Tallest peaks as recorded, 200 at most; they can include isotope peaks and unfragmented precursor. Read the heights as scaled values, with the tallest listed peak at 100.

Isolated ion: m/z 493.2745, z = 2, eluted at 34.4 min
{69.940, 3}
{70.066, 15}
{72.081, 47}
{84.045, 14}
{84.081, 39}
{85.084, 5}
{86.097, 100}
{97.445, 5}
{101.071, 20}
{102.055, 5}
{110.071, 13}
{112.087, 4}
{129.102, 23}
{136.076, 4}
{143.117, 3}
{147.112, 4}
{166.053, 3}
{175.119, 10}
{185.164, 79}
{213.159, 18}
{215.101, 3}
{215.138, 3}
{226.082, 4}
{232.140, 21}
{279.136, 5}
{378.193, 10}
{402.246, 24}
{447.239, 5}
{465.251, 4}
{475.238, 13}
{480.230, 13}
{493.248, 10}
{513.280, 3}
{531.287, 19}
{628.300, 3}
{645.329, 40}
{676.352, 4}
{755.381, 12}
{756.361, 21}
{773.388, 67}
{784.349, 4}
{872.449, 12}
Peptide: IVQNEGIGR
Assignment confidence: almost certain, 99%
Not ruled out: none close
Modified residues: none | Formula: C41H72N14O14 | Calculated mass: 984.5352 Da | Mass error: -0.8 ppm | Intensity explained: 74% | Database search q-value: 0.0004 | Source protein: Glideosome-associated connector (PBANKA_1137800, A0A509APX7) | Measured neutral mass: 984.534 Da
Labelled peaks: 72.081 is V immonium, 84.045 is E-H2O immonium, 86.097 is L/I immonium, 101.071 is Q immonium, 102.055 is E immonium, 112.087 is R-NH3 immonium, 175.119 is y(1)+, 185.164 is a(2)+, 213.159 is b(2)+, 232.140 is y(2)+, 378.193 is y(7)-H2O++, 402.246 is y(4)+, 513.280 is y(5)-H2O+, 531.287 is y(5)+, 628.300 is y(6)-NH3+, 645.329 is y(6)+, 755.381 is y(7)-H2O+, 756.361 is y(7)-NH3+, 773.388 is y(7)+, 872.449 is y(8)+

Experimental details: The proteins underwent trypsin digestion. Data were collected on Q Exactive Plus.